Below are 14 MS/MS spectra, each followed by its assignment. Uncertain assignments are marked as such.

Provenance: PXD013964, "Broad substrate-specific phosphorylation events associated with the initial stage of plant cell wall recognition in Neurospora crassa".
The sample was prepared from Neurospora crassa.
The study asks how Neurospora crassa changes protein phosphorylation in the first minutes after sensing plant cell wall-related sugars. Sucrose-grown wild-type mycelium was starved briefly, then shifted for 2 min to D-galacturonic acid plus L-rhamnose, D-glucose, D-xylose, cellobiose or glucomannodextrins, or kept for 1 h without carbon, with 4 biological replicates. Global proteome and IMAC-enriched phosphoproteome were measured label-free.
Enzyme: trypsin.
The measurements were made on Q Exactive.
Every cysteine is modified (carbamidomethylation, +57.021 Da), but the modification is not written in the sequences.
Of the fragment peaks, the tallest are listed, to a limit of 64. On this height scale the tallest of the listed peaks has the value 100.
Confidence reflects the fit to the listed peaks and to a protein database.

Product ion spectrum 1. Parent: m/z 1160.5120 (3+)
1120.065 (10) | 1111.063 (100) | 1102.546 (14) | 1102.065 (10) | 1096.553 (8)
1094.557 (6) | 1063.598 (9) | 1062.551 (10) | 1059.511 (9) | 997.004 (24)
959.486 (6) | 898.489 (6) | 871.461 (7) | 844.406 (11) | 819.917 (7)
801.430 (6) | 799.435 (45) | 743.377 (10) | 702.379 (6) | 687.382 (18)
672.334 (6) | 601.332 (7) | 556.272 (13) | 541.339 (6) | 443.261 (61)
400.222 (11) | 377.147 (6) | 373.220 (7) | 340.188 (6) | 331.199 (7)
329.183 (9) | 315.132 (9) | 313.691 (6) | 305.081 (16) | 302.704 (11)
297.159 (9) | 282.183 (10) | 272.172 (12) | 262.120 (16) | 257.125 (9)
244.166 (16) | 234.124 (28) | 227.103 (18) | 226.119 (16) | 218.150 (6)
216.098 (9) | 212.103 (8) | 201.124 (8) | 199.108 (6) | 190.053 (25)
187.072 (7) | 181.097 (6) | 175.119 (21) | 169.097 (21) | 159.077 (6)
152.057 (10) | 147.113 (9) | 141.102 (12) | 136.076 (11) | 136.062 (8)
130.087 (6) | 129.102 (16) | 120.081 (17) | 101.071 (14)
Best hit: NFDNGPSGSNEGHQNLSGQSIS[+79.9663]LSQTANDPQAK
Assignment confidence: 40%
Alternative assignments: NFDNGPSGSNEGHQNLSGQS[+79.9663]ISLSQTANDPQAK (20%); NFDNGPSGSNEGHQNLS[+79.9663]GQSISLSQTANDPQAK (15%); NFDNGPS[+79.9663]GSNEGHQNLSGQSISLSQTANDPQAK (5%); anything else (20%)
These differ only in where the modification sits.
Explained peaks (first sequence):
147.113 y1
218.150 y2
443.261 y4
672.334 y6
743.377 y7
844.406 y8
1059.511 y10
262.120 b2
377.147 b3
129.102 y1-H2O
130.087 y1-NH3
201.124 y2-NH3
329.183 y3-NH3
234.124 a2
297.159 int. PQA
101.071 Q immonium
120.081 F immonium

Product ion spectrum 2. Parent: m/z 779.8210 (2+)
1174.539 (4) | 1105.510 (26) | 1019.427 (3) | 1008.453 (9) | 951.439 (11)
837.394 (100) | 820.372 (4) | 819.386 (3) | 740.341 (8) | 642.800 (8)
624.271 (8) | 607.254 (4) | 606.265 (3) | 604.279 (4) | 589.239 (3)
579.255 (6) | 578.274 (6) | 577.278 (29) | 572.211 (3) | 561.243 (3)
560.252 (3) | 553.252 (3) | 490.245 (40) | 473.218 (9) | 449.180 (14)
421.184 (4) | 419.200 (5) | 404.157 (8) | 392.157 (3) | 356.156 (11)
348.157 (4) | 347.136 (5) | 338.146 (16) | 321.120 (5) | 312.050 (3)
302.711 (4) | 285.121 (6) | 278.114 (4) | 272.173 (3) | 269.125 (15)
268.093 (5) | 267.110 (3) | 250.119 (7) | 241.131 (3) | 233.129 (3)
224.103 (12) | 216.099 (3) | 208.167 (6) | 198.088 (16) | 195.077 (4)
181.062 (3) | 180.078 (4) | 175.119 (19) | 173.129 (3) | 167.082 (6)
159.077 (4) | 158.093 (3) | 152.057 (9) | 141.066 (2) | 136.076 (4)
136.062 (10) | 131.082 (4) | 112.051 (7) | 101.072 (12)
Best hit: ASQS[+79.9663]PGNPYSPSMR
Assignment confidence: 98%
PTMs: phosphorylation on S4; Molecular formula: C61H96N19O25PS; Calculated mass: 1557.6283 Da; Error: -0.6 ppm; Explained intensity: 63%
Explained peaks:
175.119 y1
490.245 y4
577.278 y5
740.341 y6
837.394 y7
419.200 y7^2
951.439 y8
1008.453 y9
1105.510 y10
159.077 b2
158.093 y1-NH3
473.218 y4-NH3
560.252 y5-NH3
819.386 y7-H2O
820.372 y7-NH3
1174.539 y11-H3PO4
141.066 b2-H2O
269.125 b3-H2O
356.156 b4-H3PO4
624.271 b7-H3PO4
131.082 a2
198.088 int. SQ-H2O
216.099 int. SQ
348.157 int. PYS
101.072 Q immonium
136.076 Y immonium

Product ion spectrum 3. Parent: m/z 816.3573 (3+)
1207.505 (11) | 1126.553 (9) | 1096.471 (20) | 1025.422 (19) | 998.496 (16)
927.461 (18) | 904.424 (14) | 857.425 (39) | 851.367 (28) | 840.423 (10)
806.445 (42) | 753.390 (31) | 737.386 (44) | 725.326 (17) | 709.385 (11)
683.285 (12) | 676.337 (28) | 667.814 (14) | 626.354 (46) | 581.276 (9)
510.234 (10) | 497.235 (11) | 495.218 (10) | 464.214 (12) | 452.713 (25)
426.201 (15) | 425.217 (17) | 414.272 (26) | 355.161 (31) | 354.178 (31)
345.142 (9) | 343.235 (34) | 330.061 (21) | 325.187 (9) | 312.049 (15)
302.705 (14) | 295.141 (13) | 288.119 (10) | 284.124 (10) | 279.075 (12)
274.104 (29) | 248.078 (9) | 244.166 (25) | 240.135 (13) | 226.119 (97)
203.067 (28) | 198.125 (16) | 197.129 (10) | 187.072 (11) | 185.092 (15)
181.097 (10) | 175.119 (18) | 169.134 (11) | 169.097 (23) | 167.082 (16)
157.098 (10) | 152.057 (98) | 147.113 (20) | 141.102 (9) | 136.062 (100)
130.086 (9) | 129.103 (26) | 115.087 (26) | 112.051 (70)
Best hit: SDAPAADAATADATGDAAPT[+79.9663]PDAPVK
Assignment confidence: 90%
PTMs: phosphorylation on T20; Molecular formula: C98H156N27O44P; Calculated mass: 2446.0537 Da; Error: -1.5 ppm; Explained intensity: 23%
Explained peaks:
147.113 y1
343.235 y3
414.272 y4
626.354 y6
904.424 y8
452.713 y8^2
725.326 y23^3
203.067 b2
274.104 b3
129.103 y1-H2O
130.086 y1-NH3
709.385 y7-H3PO4
806.445 y8-H3PO4
495.218 b6-H2O

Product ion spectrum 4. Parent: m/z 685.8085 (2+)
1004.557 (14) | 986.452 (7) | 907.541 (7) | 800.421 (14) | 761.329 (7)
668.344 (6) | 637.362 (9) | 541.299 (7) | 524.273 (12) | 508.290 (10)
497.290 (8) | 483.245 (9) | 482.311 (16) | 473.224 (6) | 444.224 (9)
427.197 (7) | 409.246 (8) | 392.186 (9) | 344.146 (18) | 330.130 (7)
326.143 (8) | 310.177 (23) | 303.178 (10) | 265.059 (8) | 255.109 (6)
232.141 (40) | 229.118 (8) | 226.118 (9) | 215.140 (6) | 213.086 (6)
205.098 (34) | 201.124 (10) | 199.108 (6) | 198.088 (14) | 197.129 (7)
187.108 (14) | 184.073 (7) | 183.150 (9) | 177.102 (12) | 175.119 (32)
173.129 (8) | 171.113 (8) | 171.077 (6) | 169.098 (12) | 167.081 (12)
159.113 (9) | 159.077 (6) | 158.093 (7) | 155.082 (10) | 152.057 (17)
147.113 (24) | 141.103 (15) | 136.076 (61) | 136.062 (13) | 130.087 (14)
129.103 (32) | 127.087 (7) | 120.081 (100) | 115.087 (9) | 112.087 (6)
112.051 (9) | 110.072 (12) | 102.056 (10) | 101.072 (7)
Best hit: FGAS[+79.9663]GAYLDVYK
Assignment confidence: 90%
PTMs: phosphorylation on S4; Molecular formula: C61H88N13O21P; Calculated mass: 1369.5955 Da; Error: +5.0 ppm; Explained intensity: 40%
Explained peaks:
147.113 y1
310.177 y2
409.246 y3
524.273 y4
637.362 y5
800.421 y6
205.098 b2
129.103 y1-H2O
130.087 y1-NH3
177.102 a2
392.186 int. YLD
120.081 F immonium
136.076 Y immonium

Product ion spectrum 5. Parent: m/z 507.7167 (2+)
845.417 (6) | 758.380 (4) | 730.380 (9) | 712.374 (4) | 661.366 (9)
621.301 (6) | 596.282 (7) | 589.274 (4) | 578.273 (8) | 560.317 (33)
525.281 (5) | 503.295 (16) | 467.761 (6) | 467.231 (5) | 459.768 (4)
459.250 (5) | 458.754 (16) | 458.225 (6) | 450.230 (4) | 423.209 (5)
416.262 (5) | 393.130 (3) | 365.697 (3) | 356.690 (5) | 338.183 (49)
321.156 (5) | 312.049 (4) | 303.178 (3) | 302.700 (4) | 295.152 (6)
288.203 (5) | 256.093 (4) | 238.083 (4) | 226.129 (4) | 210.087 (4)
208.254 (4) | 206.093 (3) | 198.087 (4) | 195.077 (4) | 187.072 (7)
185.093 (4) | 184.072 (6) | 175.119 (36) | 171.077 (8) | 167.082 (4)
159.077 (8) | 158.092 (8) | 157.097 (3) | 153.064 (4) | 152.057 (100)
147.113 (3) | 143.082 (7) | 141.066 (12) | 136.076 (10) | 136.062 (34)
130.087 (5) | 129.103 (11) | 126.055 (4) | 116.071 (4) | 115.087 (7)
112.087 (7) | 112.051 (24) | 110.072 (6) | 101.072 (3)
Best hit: ADS[+79.9663]TGSQLR
Assignment confidence: 98%
PTMs: phosphorylation on S3; Molecular formula: C36H64N13O19P; Calculated mass: 1013.4179 Da; Error: +0.9 ppm; Explained intensity: 27%
Explained peaks:
175.119 y1
288.203 y2
416.262 y3
503.295 y4
560.317 y5
661.366 y6
187.072 b2
158.092 y1-NH3
730.380 y7-H3PO4
365.697 y7-H3PO4^2
845.417 y8-H3PO4
423.209 y8-H3PO4^2
256.093 b3-H3PO4
159.077 a2
101.072 Q immonium
112.087 R-NH3 immonium

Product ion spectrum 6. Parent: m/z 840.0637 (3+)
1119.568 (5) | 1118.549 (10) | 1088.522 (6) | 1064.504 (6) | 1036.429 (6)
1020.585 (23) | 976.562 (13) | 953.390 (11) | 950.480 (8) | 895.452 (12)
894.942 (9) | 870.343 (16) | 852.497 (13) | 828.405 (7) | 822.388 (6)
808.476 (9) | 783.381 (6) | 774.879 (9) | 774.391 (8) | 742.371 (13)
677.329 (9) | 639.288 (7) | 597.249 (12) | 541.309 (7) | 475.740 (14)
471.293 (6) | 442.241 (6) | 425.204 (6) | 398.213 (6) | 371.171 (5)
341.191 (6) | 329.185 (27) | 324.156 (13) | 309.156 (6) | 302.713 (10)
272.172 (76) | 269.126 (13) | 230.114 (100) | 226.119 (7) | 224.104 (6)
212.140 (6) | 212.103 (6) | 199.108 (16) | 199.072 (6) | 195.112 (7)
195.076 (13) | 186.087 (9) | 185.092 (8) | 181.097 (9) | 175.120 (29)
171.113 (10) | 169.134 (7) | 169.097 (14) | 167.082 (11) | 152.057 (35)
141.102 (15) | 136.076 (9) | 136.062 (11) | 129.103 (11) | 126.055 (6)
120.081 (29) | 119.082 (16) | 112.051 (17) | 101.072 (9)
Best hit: TQVPPETGDSADTTPAPTIVTS[+79.9663]PR
Assignment confidence: 90%
PTMs: phosphorylation on S22; Molecular formula: C103H169N28O43P; Calculated mass: 2517.1636 Da; Error: +2.3 ppm; Explained intensity: 44%
Explained peaks:
175.120 y1
272.172 y2
639.288 y5
950.480 y8
475.740 y8^2
1118.549 y10
230.114 b2
329.185 b3
341.191 y3-H3PO4
442.241 y4-H3PO4
541.309 y5-H3PO4
852.497 y8-H3PO4
1020.585 y10-H3PO4
212.103 b2-H2O
324.156 int. PPE
425.204 int. PPET
597.249 int. PPETGD
101.072 Q immonium

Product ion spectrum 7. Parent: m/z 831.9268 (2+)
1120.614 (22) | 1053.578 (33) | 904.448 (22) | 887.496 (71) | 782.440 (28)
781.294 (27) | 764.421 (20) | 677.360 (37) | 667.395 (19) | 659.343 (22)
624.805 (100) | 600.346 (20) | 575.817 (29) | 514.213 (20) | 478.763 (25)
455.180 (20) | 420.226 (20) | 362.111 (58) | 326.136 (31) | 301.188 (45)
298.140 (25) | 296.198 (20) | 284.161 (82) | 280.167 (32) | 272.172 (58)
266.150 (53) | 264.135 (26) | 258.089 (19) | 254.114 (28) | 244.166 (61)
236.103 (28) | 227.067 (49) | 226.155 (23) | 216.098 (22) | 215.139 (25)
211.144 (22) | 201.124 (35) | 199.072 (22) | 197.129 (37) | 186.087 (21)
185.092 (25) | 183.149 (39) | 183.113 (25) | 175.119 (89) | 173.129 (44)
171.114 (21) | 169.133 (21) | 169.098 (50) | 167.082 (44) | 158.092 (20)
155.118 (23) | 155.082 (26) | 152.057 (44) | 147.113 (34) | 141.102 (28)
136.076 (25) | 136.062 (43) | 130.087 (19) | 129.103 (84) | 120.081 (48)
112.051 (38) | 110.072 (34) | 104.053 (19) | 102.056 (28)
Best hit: LTSLPPS[+79.9663]PLSAVASSR
Assignment confidence: 99%
PTMs: phosphorylation on S7; Molecular formula: C69H120N19O26P; Calculated mass: 1661.8390 Da; Error: +0.1 ppm; Explained intensity: 29%
Explained peaks:
175.119 y1
420.226 y4
677.360 y7
887.496 y9
624.805 y12^2
215.139 b2
158.092 y1-NH3
659.343 y7-H2O
478.763 y10-H3PO4^2
1053.578 y11-H3PO4
575.817 y12-H3PO4^2
197.129 b2-H2O
284.161 b3-H2O
362.111 int. PPS[+79.9663]

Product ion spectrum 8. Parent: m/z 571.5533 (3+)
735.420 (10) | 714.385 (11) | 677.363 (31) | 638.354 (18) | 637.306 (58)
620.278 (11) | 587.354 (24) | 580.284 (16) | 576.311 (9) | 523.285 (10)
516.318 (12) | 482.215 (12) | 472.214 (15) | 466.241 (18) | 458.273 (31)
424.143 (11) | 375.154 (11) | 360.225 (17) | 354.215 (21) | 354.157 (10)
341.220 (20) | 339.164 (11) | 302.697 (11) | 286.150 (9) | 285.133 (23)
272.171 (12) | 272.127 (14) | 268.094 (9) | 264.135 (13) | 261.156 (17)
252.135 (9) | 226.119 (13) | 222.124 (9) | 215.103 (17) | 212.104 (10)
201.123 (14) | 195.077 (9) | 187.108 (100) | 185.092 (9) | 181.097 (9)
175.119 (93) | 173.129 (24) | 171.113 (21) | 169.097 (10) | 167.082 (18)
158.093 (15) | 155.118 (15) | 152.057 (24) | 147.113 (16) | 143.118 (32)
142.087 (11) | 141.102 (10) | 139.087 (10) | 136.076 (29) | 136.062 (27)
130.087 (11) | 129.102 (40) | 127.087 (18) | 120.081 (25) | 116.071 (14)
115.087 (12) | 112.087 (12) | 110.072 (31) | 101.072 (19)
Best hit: HFS[+79.9663]QTS[+79.9663]DLGNYQR
Assignment confidence: 50%
Alternative assignments: HFSQT[+79.9663]S[+79.9663]DLGNYQR (25%); HFS[+79.9663]QT[+79.9663]SDLGNYQR (25%)
These differ only in where the modification sits.
Explained peaks (first sequence):
175.119 y1
466.241 y3
580.284 y4
637.306 y5
285.133 b2
158.093 y1-NH3
286.150 y2-NH3
620.278 y5-NH3
354.157 b3-H3PO4
482.215 b4-H3PO4
424.143 a3
101.072 Q immonium
110.072 H immonium
112.087 R-NH3 immonium
120.081 F immonium
136.076 Y immonium

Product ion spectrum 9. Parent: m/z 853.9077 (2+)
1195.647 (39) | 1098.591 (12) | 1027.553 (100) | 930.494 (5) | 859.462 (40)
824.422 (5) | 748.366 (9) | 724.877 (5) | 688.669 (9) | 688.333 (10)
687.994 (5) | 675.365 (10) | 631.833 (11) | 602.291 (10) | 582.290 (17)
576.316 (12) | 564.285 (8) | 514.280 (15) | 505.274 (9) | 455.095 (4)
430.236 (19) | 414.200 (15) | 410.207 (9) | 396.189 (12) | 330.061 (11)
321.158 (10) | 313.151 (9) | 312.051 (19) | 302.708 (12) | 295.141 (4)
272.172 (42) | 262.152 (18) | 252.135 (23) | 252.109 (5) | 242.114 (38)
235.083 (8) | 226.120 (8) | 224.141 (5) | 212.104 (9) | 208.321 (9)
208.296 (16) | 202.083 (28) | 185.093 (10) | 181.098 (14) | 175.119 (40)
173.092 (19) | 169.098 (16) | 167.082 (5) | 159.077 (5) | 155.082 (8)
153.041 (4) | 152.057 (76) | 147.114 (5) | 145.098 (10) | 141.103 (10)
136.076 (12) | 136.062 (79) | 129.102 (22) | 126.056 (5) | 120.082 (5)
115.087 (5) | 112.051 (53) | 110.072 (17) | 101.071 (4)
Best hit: TASAT[+79.9663]PAPAPSVAGSVSR
Assignment confidence: 80%
Alternative assignments: TAS[+79.9663]ATPAPAPSVAGSVSR (15%)
These differ only in where the modification sits.
Explained peaks (first sequence):
175.119 y1
262.152 y2
505.274 y5
576.316 y6
859.462 y9
430.236 y9^2
930.494 y10
1027.553 y11
514.280 y11^2
1098.591 y12
1195.647 y13
173.092 b2
155.082 b2-H2O
242.114 b3-H2O
313.151 b4-H2O
414.200 b5-H3PO4
582.290 b7-H3PO4
145.098 a2

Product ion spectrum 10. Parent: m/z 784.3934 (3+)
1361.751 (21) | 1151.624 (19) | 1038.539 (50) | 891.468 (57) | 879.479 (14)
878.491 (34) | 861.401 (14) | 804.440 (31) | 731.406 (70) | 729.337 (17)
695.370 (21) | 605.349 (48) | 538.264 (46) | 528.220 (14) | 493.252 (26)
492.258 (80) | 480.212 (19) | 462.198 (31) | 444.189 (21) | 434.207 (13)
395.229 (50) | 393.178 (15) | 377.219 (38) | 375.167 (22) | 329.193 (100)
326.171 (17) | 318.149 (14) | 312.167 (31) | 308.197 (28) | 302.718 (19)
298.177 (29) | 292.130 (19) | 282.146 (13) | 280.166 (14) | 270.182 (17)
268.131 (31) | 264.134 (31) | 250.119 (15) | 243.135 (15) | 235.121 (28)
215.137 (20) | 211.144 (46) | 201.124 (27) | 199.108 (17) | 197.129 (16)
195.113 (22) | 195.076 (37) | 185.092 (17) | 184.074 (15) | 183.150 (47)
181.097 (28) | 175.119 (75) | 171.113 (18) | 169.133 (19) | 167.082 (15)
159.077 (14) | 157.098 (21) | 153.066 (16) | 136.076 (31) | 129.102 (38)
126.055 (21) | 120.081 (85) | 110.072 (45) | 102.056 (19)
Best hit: [+42.0106]-STPTS[+79.9663]PPISPLLFSAQLYPGR
Assignment confidence: 50%
Alternative assignments: [+42.0106]-ST[+79.9663]PTSPPISPLLFSAQLYPGR (20%); [+42.0106]-STPTSPPIS[+79.9663]PLLFSAQLYPGR (10%); [+42.0106]-S[+79.9663]TPTSPPISPLLFSAQLYPGR (5%)
These differ only in where the modification sits.
Explained peaks (first sequence):
175.119 y1
329.193 y3
492.258 y4
605.349 y5
804.440 y7
891.468 y8
1038.539 y9
1151.624 y10
1361.751 y12
878.491 y16^2
312.167 y3-NH3
102.056 a1
280.166 int. PIS-H2O
298.177 int. PIS
308.197 int. PPI
395.229 int. PPIS
434.207 int. FSAQ
120.081 F immonium
136.076 Y immonium

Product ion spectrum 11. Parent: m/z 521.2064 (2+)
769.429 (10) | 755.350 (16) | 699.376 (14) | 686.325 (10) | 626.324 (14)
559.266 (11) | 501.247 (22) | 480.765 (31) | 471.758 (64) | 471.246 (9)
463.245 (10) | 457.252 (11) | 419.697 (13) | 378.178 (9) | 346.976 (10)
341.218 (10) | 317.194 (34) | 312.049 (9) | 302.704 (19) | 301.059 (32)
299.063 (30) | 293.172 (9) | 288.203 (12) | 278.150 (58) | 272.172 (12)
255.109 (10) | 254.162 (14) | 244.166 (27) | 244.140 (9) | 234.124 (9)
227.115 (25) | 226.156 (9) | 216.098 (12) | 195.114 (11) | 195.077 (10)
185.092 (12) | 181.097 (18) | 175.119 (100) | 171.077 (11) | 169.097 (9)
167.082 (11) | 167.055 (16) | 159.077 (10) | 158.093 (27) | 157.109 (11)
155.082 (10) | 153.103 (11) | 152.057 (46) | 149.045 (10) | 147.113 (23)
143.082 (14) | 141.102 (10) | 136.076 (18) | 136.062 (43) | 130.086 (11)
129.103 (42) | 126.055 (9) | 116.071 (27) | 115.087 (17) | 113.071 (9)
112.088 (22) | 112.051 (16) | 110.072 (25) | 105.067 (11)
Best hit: STS[+79.9663]GQYYR
Assignment confidence: 85%
Alternative assignments: ST[+79.9663]SGQYYR (5%); S[+79.9663]TSGQYYR (5%)
These differ only in where the modification sits.
PTMs: phosphorylation on S3; Molecular formula: C41H61N12O18P; Calculated mass: 1040.3964 Da; Error: +1.7 ppm; Explained intensity: 20%
Explained peaks (first sequence):
175.119 y1
501.247 y3
686.325 y5
157.109 y1-H2O
158.093 y1-NH3
755.350 y6-H3PO4
378.178 y6-H3PO4^2
171.077 b2-H2O
112.088 R-NH3 immonium
136.076 Y immonium

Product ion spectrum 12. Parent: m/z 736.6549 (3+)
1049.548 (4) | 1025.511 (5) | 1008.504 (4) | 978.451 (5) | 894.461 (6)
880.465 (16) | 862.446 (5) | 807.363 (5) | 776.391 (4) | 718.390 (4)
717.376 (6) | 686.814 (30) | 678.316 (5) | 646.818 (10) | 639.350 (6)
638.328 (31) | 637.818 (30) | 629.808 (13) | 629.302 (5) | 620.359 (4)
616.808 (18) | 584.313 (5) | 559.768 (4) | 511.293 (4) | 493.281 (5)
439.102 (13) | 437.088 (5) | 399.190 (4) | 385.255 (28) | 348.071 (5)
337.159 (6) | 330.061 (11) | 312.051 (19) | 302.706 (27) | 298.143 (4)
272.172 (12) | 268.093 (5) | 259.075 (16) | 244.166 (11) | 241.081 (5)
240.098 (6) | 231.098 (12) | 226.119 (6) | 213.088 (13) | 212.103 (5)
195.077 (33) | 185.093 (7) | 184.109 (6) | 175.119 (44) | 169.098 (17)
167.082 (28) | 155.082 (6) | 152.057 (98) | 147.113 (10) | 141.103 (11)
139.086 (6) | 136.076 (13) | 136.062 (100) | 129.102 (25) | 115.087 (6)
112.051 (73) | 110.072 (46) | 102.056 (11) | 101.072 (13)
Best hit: QM[+15.9949]SNTQSTAHQGNAPSS[+79.9663]PLR
Assignment confidence: 55%
Alternative assignments: QM[+15.9949]SNTQSTAHQGNAPS[+79.9663]SPLR (35%)
These differ only in where the modification sits.
Explained peaks (first sequence):
175.119 y1
385.255 y3
807.363 y7
978.451 y9
880.465 y9-H3PO4
1008.504 y10-H3PO4
212.103 b2-CH4SO
259.075 b2-NH3
101.072 a1
110.072 H immonium

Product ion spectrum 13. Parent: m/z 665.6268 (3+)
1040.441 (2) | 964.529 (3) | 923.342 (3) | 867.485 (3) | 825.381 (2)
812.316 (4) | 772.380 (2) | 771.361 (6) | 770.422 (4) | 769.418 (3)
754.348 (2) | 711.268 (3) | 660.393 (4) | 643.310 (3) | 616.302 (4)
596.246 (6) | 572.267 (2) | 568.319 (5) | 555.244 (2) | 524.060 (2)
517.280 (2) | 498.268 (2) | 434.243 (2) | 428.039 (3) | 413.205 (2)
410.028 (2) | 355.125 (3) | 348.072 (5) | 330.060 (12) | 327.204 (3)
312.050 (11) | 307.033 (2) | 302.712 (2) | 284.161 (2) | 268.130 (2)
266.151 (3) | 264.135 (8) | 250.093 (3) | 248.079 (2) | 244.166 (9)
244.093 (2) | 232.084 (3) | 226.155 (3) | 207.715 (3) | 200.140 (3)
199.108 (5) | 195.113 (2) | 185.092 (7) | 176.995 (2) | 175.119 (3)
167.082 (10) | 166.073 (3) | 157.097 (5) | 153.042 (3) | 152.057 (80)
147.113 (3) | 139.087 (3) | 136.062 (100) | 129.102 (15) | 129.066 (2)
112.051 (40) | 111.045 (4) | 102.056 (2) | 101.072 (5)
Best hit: AKEDQAQPSVETDGNT[+79.9663]PK
Assignment confidence: 90%
PTMs: phosphorylation on T16; Molecular formula: C78H128N23O36P; Calculated mass: 1993.8630 Da; Error: -2.2 ppm; Explained intensity: 17%
Explained peaks:
147.113 y1
244.166 y2
596.246 y5
711.268 y6
812.316 y7
1040.441 y9
200.140 b2
572.267 b5
643.310 b6
771.361 b7
129.102 y1-H2O
226.155 y2-H2O
327.204 y3-H3PO4
498.268 y5-H3PO4
923.342 y8-H2O
555.244 b5-NH3
754.348 b7-NH3
101.072 Q immonium
102.056 E immonium

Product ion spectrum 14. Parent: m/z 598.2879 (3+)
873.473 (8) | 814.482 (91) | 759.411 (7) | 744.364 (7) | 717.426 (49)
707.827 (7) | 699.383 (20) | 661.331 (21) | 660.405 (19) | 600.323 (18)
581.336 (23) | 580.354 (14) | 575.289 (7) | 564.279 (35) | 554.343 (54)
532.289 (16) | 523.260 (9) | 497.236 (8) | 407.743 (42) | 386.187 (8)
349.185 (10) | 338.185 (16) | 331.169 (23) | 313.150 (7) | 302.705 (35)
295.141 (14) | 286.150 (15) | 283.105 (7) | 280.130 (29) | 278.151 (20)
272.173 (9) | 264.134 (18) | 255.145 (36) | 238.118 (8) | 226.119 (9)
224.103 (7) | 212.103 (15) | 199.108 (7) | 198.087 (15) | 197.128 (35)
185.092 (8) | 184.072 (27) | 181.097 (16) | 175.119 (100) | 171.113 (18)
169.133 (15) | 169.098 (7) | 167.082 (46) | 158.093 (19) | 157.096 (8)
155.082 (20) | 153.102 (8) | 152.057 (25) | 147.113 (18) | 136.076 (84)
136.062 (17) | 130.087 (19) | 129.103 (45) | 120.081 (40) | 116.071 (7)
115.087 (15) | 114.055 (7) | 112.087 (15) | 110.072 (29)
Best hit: [+42.0106]-ATT[+79.9663]PPTNSSPGGTITLR
Assignment confidence: 50%
Alternative assignments: [+42.0106]-ATTPPTNSS[+79.9663]PGGTITLR (20%); [+42.0106]-AT[+79.9663]TPPTNSSPGGTITLR (10%); [+42.0106]-ATTPPTNS[+79.9663]SPGGTITLR (5%); anything else (15%)
These differ only in where the modification sits.
Explained peaks (first sequence):
175.119 y1
660.405 y6
717.426 y7
814.482 y8
407.743 y8^2
114.055 b1
158.093 y1-NH3
212.103 int. PGG
295.141 int. PTN-H2O
313.150 int. PTN
497.236 int. PPTNS
112.087 R-NH3 immonium